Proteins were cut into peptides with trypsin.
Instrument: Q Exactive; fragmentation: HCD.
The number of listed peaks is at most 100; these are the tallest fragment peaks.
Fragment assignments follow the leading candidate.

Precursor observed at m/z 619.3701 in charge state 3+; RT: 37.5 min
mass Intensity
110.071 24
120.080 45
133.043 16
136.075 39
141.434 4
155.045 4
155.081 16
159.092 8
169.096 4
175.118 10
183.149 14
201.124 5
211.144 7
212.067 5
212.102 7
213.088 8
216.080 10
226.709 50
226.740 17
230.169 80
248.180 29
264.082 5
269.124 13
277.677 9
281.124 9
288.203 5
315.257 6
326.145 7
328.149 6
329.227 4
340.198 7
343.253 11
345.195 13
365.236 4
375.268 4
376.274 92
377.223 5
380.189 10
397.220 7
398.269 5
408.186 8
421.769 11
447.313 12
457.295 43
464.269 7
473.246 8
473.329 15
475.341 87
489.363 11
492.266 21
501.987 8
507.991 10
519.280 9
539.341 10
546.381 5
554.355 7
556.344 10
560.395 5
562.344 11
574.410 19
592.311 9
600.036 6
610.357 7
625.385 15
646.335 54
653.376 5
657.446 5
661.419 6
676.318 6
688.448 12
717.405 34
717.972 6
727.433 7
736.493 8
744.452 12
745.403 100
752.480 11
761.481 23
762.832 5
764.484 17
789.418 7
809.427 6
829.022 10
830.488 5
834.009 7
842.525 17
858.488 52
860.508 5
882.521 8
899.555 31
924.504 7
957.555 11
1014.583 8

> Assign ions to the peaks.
[(376.274, "y1 +K(+229.16)"), (475.341, "y2 +V"), (574.410, "y3 +V"), (688.448, "y4 +N"), (842.525, "y6 +PG"), (421.769, "y6++"), (345.195, "b1 +(+229.16)-D"), (492.266, "b2 +F"), (646.335, "b4 +PG"), (745.403, "b5 +V"), (858.488, "b6 +I"), (957.555, "b7 +V"), (1014.583, "b8 +G"), (882.521, "y7-NH3"), (464.269, "a2"), (717.405, "a5"), (830.488, "a6"), (155.081, "int(PG)"), (212.102, "int(GPG)"), (269.124, "int(PGN)"), (326.145, "int(GPGN)"), (120.080, "immonium F"), (230.169, "whole tag")]

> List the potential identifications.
{"(+229.16)-DFPGVIVGPGNVVK(+229.16)": 0.99}

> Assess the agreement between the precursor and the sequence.
Taking 619.3730 as the calculated m/z, the error equals -4.8 ppm.

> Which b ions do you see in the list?
b1, b2, b4, b5, b6, b7 and b8.

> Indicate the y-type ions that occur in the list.
y1, y2, y3, y4 and y6.